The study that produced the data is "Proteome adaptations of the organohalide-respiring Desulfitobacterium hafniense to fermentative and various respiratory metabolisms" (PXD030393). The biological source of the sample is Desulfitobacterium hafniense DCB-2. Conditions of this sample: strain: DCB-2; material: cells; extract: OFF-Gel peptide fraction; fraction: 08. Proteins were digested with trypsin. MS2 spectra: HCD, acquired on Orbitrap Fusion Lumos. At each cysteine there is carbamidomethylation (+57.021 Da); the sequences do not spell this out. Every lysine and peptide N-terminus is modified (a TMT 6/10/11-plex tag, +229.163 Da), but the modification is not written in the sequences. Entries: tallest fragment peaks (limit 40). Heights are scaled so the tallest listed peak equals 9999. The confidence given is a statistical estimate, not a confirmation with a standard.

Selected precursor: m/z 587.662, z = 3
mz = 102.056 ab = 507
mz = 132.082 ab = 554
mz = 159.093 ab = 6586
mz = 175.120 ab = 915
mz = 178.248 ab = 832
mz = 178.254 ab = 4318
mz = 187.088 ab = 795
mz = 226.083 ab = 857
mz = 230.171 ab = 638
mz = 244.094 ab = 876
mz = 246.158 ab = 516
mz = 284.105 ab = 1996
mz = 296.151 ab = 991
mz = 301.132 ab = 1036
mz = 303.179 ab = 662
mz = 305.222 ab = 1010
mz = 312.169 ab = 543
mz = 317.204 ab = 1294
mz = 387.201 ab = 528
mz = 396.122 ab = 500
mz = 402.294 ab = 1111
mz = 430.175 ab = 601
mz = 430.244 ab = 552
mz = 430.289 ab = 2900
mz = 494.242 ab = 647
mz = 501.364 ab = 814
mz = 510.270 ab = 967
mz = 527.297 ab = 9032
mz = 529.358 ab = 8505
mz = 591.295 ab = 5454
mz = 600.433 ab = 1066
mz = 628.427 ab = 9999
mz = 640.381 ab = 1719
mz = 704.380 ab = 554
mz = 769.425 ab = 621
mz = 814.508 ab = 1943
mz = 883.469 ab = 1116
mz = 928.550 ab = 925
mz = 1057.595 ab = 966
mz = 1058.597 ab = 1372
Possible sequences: {"SIVVWNELPTM[+15.9949]AR": "near certain, 98%"}
Modifications: oxidation on M11
Formula: C76[13C]4H130N19[15N]O22S
Explained intensity: 82%
Bond coverage: 11 of 12
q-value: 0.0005
Protein's organism: Desulfitobacterium hafniense
Precursor neutral mass: 1759.964 Da
Order taken from the database: T10-M11
Assignments: 102.056 -> immonium E, 159.093 -> immonium W, 175.120 -> y1, 226.083 -> internal-NE-H2O, 230.171 -> intact tag, 244.094 -> internal-NE, 246.158 -> y2, 296.151 -> y5(2+), 301.132 -> internal-WN, 317.204 -> b1, 402.294 -> a2, 430.175 -> internal-WNE, 430.244 -> y4-CH4SO, 430.289 -> b2, 494.242 -> y4, 501.364 -> a3, 527.297 -> y5-CH4SO, 529.358 -> b3, 591.295 -> y5, 600.433 -> a4, 628.427 -> b4, 640.381 -> y6-CH4SO, 704.380 -> y6, 769.425 -> y7-CH4SO, 814.508 -> b5, 883.469 -> y8-CH4SO, 928.550 -> b6, 1057.595 -> b7